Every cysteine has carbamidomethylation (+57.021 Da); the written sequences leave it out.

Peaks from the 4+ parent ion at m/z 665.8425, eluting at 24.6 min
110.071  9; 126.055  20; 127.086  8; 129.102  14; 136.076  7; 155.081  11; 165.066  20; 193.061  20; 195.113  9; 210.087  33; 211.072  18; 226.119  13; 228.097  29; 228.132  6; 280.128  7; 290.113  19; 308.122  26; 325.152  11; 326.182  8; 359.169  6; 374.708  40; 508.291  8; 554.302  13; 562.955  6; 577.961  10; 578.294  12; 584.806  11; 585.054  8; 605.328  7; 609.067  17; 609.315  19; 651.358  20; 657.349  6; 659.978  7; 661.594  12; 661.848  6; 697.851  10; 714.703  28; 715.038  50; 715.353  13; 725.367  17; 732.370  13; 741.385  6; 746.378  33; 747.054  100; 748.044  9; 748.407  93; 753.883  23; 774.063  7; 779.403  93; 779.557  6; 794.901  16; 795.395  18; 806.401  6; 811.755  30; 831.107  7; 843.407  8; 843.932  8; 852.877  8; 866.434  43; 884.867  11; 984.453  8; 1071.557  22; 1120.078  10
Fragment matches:
554.302: y5
651.358: y6 +P
326.182: y6^2+
748.407: y7 +P
374.708: y7^2+
725.367: y14^2+
753.883: y15^2+ +G
866.434: y17^2+ +PQ
577.961: y17^3+
1071.557: y21^2+
714.703: y21^3+
1120.078: y22^2+ +P
747.054: y22^3+
779.403: y23^3+ +P
584.806: y23^4+
811.755: y24^3+ +P
609.067: y24^4+
228.097: b2 +(ac)-QG
325.152: b3 +P
210.087: b2-18
211.072: b2-17
308.122: b3-17
661.594: parent-17^4+
127.086: int. GP-28
155.081: int. GP
195.113: int. PP
226.119: int. PQ
508.291: int. PPQGK
110.071: imm H
578.294: y17^3+ 13C
585.054: y23^4+ 13C
609.315: y24^4+ 13C
661.848: parent-17^4+ 13C
715.038: y21^3+ 13C
Likeliest peptide: (ac)-QGPPPPQGKPQGPPQQGGHPPPPQGR (high)
Formula: C117H178N38O34; Theoretical neutral mass: 2659.3368 Da; Precursor mass error: +1.6 ppm; Intensity explained: 72%; Backbone bonds with an ion: 10 of 25; Protein match: Salivary acidic proline-rich phosphoprotein 1/2 (PRH1, P02810); Order taken from the database: Q1-G2, P6-K9, P10-Q11, P13-H19, P22-R26

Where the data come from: Sample species: Homo sapiens. Frag. method: HCD.